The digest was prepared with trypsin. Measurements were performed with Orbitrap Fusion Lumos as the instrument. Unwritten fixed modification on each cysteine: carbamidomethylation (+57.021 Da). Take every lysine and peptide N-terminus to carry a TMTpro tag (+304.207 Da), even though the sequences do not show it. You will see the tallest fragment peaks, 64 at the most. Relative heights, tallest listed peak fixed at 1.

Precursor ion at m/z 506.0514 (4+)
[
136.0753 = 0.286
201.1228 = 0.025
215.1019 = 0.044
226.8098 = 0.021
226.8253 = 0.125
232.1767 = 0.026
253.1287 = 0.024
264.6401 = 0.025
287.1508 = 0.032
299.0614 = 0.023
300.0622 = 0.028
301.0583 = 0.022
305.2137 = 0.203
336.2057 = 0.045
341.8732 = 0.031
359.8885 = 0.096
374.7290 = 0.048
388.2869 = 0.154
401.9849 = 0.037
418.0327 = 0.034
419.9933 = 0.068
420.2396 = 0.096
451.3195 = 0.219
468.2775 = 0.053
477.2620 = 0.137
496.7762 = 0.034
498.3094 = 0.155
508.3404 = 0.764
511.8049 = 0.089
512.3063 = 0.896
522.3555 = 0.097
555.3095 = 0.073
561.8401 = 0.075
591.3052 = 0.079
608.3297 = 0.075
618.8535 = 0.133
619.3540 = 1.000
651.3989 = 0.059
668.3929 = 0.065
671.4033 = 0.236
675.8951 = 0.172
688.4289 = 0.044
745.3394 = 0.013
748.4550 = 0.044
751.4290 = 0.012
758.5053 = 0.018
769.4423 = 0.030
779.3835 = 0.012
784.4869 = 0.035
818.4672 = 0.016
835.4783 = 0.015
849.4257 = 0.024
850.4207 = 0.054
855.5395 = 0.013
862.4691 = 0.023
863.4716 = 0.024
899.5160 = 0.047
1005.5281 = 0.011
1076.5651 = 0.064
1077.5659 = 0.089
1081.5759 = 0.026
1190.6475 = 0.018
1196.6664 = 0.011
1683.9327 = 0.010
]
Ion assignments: 619.3540 [b6++], 512.3063 [b4++], 508.3404 [y2], 136.0753 [Imm-Y], 671.4033 [y3], 451.3195 [y1], 305.2137 [intact tag], 675.8951 [b7++], 477.2620 [b2], 420.2396 [b1], 591.3052 [b3], 561.8401 [b5++], 899.5160 [y5], 336.2057 [y3++], 215.1019 [internal VD], 784.4869 [y4]
Best hit: DGNKVDLYGK - very high, 99%
Formula: C72[13C]21H152N16[15N]6O26